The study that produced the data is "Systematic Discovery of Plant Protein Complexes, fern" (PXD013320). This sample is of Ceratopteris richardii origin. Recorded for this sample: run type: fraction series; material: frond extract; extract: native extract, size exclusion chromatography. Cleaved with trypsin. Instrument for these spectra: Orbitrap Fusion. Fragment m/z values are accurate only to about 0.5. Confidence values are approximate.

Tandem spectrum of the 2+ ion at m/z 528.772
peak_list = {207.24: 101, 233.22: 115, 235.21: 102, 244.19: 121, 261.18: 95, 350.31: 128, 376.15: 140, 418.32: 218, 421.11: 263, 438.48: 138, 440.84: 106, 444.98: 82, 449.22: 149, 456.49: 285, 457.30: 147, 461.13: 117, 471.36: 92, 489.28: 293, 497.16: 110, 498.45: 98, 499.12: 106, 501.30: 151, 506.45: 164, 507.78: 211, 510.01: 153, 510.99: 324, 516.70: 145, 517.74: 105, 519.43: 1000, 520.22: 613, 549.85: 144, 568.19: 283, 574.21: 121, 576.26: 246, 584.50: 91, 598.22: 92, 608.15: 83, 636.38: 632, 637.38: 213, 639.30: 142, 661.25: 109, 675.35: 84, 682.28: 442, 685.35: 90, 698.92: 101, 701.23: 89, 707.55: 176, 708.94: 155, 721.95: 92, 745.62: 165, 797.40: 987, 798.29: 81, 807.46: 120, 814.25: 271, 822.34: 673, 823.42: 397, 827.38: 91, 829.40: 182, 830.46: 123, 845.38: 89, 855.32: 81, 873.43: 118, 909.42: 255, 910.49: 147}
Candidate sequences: {"FSDAFATAVK": 0.99}
Molecular formula: C49H73N11O15
Matched intensity: 34%
Backbone bonds with an ion: 5 of 9
Protein: Succinate-semialdehyde dehydrogenase (KP509_07G031600, A0A8T2UD83)
Taxon: Ceratopteris richardii
Measured neutral mass: 1055.529 Da
Order taken from the database: D3-A4, T7-K10
Fragment matches:
- b2, 235.21
- y4, 418.32
- b4, 421.11
- y5, 489.28
- precursor-H2O(2+), 519.43
- b5, 568.19
- y6, 636.38
- y6+i, 637.38
- b6, 639.30
- y8, 822.34
- y8+i, 823.42
- y9, 909.42